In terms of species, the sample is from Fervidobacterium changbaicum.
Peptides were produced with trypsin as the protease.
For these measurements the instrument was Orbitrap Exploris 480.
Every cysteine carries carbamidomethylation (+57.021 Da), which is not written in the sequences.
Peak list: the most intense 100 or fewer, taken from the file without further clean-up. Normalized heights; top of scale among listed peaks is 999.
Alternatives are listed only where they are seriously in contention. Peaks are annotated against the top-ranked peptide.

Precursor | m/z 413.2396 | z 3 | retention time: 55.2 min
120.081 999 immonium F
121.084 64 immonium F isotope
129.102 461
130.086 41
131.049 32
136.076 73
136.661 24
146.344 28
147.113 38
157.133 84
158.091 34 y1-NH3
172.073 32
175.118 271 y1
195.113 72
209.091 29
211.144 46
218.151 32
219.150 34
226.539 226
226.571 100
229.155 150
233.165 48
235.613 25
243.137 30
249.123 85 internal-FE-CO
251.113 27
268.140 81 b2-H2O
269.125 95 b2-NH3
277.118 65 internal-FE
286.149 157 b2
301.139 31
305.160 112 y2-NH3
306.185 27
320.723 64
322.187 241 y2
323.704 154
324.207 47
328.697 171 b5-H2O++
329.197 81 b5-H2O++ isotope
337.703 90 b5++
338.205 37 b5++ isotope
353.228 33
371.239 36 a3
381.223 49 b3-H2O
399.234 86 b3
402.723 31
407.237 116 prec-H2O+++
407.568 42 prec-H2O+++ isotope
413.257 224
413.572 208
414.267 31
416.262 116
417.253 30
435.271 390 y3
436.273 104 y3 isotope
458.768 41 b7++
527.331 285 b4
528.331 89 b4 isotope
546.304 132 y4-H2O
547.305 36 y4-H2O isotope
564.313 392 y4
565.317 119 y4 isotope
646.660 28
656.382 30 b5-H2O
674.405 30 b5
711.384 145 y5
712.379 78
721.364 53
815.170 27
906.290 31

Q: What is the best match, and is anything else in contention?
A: ERLKFELFR
Posterior probability: 99%

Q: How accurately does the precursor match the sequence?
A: The calculated m/z comes out at 413.2399, for an error of -0.7 ppm.

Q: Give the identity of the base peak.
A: m/z 120.081 represents immonium F, namely the immonium ion of phenylalanine.